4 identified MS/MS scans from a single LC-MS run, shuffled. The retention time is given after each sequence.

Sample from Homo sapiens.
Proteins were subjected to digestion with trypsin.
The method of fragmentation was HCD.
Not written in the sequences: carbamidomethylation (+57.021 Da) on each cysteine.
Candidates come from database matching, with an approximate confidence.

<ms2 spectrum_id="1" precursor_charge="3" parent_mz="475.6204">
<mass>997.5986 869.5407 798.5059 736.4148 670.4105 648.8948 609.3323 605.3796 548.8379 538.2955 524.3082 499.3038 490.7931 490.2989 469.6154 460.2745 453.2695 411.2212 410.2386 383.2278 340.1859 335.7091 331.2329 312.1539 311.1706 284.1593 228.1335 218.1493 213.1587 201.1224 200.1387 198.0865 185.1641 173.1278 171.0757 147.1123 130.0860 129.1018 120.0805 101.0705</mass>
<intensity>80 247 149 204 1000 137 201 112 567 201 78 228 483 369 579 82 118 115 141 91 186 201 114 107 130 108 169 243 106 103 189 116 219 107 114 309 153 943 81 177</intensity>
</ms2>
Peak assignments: 147.1123: y1 +K | 218.1493: y2 +A | 331.2329: y3 +I | 460.2745: y4 +E | 670.4105: y6 +PL | 335.7091: y6^2+ | 798.5059: y7 +K | 869.5407: y8 +A | 997.5986: y9 +Q | 499.3038: y9^2+ | 548.8379: y10^2+ +V | 605.3796: y11^2+ +I | 648.8948: y12^2+ +S | 129.1018: y1-H2O | 130.0860: y1-NH3 | 200.1387: y2-H2O | 201.1224: y2-NH3 | 490.2989: y9-H2O^2+ | 490.7931: y9-NH3^2+ | 198.0865: b2-H2O | 311.1706: b3-H2O | 312.1539: b3-NH3 | 410.2386: b4-H2O | 411.2212: b4-NH3 | 538.2955: b5-H2O | 609.3323: b6-H2O | 101.0705: a1 | 469.6154: precursor-H2O^3+ | 185.1641: IV-CO internal | 213.1587: IV internal | 228.1335: VQ internal | 340.1859: PLE internal | 453.2695: PLEI internal | 524.3082: PLEIA internal
Call: QSIVQAKPLEIAK
P(correct): 99%
RT: 42.9 min

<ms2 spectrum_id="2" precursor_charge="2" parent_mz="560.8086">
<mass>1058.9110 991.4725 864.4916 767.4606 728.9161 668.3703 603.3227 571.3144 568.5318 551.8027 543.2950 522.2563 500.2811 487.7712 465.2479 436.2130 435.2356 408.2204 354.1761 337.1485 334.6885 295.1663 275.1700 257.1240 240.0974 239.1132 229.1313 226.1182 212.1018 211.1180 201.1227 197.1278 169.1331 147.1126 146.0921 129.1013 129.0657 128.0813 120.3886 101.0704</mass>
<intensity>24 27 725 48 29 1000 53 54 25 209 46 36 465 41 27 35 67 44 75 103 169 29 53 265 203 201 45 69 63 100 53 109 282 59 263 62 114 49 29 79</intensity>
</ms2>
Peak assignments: 147.1126: y1 +K | 275.1700: y2 +Q | 500.2811: y4 +PQ | 571.3144: y5 +A | 668.3703: y6 +P | 334.6885: y6^2+ | 864.4916: y8 +PV | 257.1240: b2 +QQ | 354.1761: b3 +P | 129.1013: y1-H2O | 239.1132: b2-H2O | 240.0974: b2-NH3 | 337.1485: b3-NH3 | 435.2356: b4-H2O | 436.2130: b4-NH3 | 603.3227: b6-H2O | 101.0704: a1 | 229.1313: a2 | 551.8027: precursor-H2O^2+ | 169.1331: PV-CO internal | 197.1278: PV internal | 226.1182: QP internal
Call: QQPVPAPQQK
P(correct): 99%
RT: 20.8 min

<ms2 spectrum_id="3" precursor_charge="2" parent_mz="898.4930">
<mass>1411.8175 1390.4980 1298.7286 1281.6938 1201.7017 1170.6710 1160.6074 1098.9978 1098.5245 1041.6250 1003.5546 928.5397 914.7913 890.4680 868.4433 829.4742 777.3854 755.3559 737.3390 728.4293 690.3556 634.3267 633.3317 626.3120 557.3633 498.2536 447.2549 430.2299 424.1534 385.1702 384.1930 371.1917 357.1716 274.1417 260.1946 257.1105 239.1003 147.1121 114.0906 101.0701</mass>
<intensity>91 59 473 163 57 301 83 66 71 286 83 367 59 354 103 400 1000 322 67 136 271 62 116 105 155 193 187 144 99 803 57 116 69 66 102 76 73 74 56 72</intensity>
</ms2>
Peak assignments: 147.1121: y1 +K | 260.1946: y2 +I | 557.3633: y5 +PTV | 728.4293: y7 +GN | 829.4742: y8 +T | 928.5397: y9 +V | 1041.6250: y10 +I | 1170.6710: y11 +E | 1298.7286: y12 +Q | 1411.8175: y13 +I | 257.1105: b2 +(ac)-VD | 385.1702: b3 +Q | 498.2536: b4 +I | 626.3120: b5 +Q | 755.3559: b6 +E | 868.4433: b7 +I | 1281.6938: y12-NH3 | 239.1003: b2-H2O | 737.3390: b6-H2O | 114.0906: a1 | 357.1716: a3 | 371.1917: IQE internal | 101.0701: immonium Q
Call: (ac)-VDQIQEIVTGNPTVIK
P(correct): 99%
RT: 68.0 min

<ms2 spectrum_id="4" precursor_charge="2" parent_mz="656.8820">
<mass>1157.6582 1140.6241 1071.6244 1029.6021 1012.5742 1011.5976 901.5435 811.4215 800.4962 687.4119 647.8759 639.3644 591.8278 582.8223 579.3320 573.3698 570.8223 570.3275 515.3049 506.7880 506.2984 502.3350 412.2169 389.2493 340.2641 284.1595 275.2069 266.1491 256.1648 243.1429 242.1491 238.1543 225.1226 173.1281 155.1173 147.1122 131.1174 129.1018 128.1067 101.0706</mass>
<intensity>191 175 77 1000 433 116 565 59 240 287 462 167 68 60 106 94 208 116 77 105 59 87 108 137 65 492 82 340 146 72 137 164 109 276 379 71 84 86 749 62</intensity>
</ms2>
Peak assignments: 147.1122: y1 +K | 275.2069: y2 +K | 389.2493: y3 +N | 502.3350: y4 +L | 573.3698: y5 +A | 687.4119: y6 +N | 800.4962: y7 +L | 901.5435: y8 +T | 1029.6021: y9 +Q | 515.3049: y9^2+ | 1157.6582: y10 +Q | 579.3320: y10^2+ | 284.1595: b2 +(ac)-LQ | 412.2169: b3 +Q | 811.4215: b7 | 129.1018: y1-H2O | 1011.5976: y9-H2O | 1012.5742: y9-NH3 | 506.2984: y9-H2O^2+ | 506.7880: y9-NH3^2+ | 1140.6241: y10-NH3 | 570.3275: y10-H2O^2+ | 570.8223: y10-NH3^2+ | 266.1491: b2-H2O | 128.1067: a1 | 256.1648: a2 | 647.8759: precursor-H2O^2+ | 243.1429: NK internal | 101.0706: immonium Q
Call: (ac)-LQQTLNALNKK
P(correct): 99%
RT: 42.0 min